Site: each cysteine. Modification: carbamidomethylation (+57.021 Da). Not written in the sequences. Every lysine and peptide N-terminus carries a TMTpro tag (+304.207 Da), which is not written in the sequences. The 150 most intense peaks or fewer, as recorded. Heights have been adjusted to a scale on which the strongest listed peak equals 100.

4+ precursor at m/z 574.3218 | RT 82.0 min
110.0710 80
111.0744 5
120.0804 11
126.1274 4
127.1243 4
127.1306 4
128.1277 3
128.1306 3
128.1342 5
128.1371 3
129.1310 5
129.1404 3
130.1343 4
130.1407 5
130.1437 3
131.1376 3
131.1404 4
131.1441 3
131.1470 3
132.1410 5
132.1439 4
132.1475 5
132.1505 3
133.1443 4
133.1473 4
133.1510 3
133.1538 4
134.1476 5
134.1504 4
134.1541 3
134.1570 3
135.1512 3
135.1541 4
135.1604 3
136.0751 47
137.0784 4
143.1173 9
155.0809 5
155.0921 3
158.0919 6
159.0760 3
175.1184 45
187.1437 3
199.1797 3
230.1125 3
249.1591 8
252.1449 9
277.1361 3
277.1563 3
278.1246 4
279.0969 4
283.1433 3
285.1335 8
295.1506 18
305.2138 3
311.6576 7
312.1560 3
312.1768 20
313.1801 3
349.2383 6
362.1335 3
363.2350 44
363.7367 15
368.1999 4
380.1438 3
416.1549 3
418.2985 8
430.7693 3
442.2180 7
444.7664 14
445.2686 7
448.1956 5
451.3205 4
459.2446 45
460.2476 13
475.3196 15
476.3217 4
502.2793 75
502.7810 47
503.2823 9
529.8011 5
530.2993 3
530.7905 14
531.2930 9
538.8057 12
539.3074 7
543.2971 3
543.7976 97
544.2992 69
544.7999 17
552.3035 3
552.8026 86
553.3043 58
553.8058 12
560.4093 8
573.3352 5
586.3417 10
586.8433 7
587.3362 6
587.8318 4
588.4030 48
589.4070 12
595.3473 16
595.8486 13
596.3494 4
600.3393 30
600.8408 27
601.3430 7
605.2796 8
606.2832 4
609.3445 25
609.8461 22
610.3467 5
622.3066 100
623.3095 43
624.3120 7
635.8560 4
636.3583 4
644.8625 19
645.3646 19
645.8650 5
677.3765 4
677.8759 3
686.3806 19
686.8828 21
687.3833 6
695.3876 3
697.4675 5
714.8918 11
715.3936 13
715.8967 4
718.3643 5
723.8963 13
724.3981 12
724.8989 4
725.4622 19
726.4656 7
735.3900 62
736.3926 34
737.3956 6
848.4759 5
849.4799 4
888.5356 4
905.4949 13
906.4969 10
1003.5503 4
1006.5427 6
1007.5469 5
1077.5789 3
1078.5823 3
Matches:
  LGLHYDTLATGIIYFHR	99%
Mods: only the fixed ones
Elemental formula: C102[13C]7H165N25[15N]2O27
Theoretical neutral mass: 2293.2544 Da
Mass error: +1.6 ppm
Matched intensity: 90%
Bonds covered: 16 of 16
Species: Homo sapiens
Order taken from the database: none
Labelled peaks: 110.0710 -> imm H, 111.0744 -> imm H M+1, 120.0804 -> imm F, 126.1274 -> reporter ion, 127.1243 -> reporter ion, 127.1306 -> reporter ion, 128.1277 -> reporter ion, 128.1306 -> reporter ion, 128.1342 -> reporter ion, 128.1371 -> reporter ion, 129.1310 -> reporter ion, 129.1404 -> reporter ion, 130.1343 -> reporter ion, 130.1407 -> reporter ion, 130.1437 -> reporter ion, 131.1376 -> reporter ion, 131.1404 -> reporter ion, 131.1441 -> reporter ion, 131.1470 -> reporter ion, 132.1410 -> reporter ion, 132.1439 -> reporter ion, 132.1475 -> reporter ion, 132.1505 -> reporter ion, 133.1443 -> reporter ion, 133.1473 -> reporter ion, 133.1510 -> reporter ion, 133.1538 -> reporter ion, 134.1476 -> reporter ion, 134.1504 -> reporter ion, 134.1541 -> reporter ion, 134.1570 -> reporter ion, 135.1512 -> reporter ion, 135.1541 -> reporter ion, 135.1604 -> reporter ion, 136.0751 -> imm Y, 137.0784 -> imm Y M+1, 158.0919 -> y1-NH3, 159.0760 -> internal-TG, 175.1184 -> y1, 230.1125 -> internal-ATG, 249.1591 -> internal-IY-CO, 277.1563 -> internal-IY, 279.0969 -> internal-YD, 285.1335 -> internal-FH, 295.1506 -> y2-NH3, 305.2138 -> cleaved tag, 311.6576 -> y4^2, 312.1560 -> y4^2 M+1, 312.1768 -> y2, 313.1801 -> y2 M+1, 362.1335 -> internal-YDT-H2O, 363.2350 -> b4^2, 363.7367 -> b4^2 M+1, 368.1999 -> y5^2, 380.1438 -> internal-YDT, 416.1549 -> internal-HYD, 418.2985 -> b1, 442.2180 -> y3-NH3, 444.7664 -> b5^2, 445.2686 -> b5^2 M+1, 448.1956 -> internal-YFH, 459.2446 -> y3, 460.2476 -> y3 M+1, 475.3196 -> b2, 476.3217 -> b2 M+1, 502.2793 -> b6^2, 502.7810 -> b6^2 M+1, 503.2823 -> b6^2 M+2, 543.7976 -> b7-H2O^2, 544.2992 -> b7-H2O^2 M+1, 544.7999 -> b7-H2O^2 M+2, 552.8026 -> b7^2, 553.3043 -> b7^2 M+1, 553.8058 -> b7^2 M+2, 560.4093 -> a3, 588.4030 -> b3, 589.4070 -> b3 M+1, 600.3393 -> b8-H2O^2, 600.8408 -> b8-H2O^2 M+1, 601.3430 -> b8-H2O^2 M+2, 605.2796 -> y4-NH3, 606.2832 -> y4-NH3 M+1, 609.3445 -> b8^2, 609.8461 -> b8^2 M+1, 610.3467 -> b8^2 M+2, 622.3066 -> y4, 623.3095 -> y4 M+1, 624.3120 -> y4 M+2, 635.8560 -> b9-H2O^2, 636.3583 -> b9-H2O^2 M+1, 644.8625 -> b9^2, 645.3646 -> b9^2 M+1, 645.8650 -> b9^2 M+2, 686.3806 -> b10-H2O^2, 686.8828 -> b10-H2O^2 M+1, 687.3833 -> b10-H2O^2 M+2, 695.3876 -> b10^2, 697.4675 -> a4, 714.8918 -> b11-H2O^2, 715.3936 -> b11-H2O^2 M+1, 715.8967 -> b11-H2O^2 M+2, 718.3643 -> y5-NH3, 723.8963 -> b11^2, 724.3981 -> b11^2 M+1, 724.8989 -> b11^2 M+2, 725.4622 -> b4, 726.4656 -> b4 M+1, 735.3900 -> y5, 736.3926 -> y5 M+1, 737.3956 -> y5 M+2, 848.4759 -> y6, 849.4799 -> y6 M+1, 905.4949 -> y7, 906.4969 -> y7 M+1, 1003.5503 -> b6, 1006.5427 -> y8, 1007.5469 -> y8 M+1, 1077.5789 -> y9, 1078.5823 -> y9 M+1

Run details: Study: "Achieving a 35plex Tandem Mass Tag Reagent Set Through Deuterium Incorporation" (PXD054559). The sample originates from Homo sapiens. Sample details: material: cells. Protease for the digest: trypsin. Tandem mass spectra were obtained by HCD.